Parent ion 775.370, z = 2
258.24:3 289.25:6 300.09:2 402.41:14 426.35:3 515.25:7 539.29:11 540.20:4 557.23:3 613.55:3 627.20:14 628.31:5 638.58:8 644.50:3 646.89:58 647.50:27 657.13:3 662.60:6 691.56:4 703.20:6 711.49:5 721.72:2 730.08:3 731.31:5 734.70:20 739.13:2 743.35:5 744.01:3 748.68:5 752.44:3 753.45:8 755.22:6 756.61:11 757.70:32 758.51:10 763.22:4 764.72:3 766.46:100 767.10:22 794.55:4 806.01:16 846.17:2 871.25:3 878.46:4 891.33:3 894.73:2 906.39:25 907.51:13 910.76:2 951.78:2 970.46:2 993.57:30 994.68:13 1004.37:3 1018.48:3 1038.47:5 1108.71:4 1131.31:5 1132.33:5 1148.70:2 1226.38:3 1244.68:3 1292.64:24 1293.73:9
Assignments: y2+ +NR = 289.25, y3+ +I = 402.41, y4+ +I = 515.25, y5+ +F = 662.60, y7+ +PM(ox) = 906.39, y8+ +S = 993.57, y9+ +D = 1108.71, y11+ +PS = 1292.64, y11++ = 646.89, y12++ +E = 711.49, b2+ +QE = 258.24, b5+ +PSD = 557.23, b10+ = 1148.70, b5-H2O+ = 539.29, b6-NH3+ = 627.20, b8-NH3+ = 871.25, b9-NH3+ = 1018.48, b11-NH3+ = 1244.68, precursor-H2O++ = 766.46, b6-NH3+ 13C = 628.31, y7+ 13C = 907.51, y8+ 13C = 994.68, y11+ 13C = 1293.73
Shortlist:
1. QEPSDSPM(ox)FIINR (secure, 98%)
PTMs: oxidation on M8
Formula: C66H104N18O23S
Calculated mass: 1548.7242 Da
Share of listed intensity explained: 58%
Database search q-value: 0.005
Protein: Desmoglein-1 (DSG1, Q02413)
Measured neutral mass: 1548.725 Da
Residues whose order the peaks leave open: P3-S4, P7-M8, N12-R13

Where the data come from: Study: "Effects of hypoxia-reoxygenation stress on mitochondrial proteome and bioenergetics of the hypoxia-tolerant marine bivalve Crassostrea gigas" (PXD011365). The sample was obtained from Magallana gigas. Recorded for this sample: material: gill mitochondria. Cleavage enzyme: trypsin. The peptide ions were fragmented by CID. Fragment masses are of low resolution, good to about 0.5 m/z.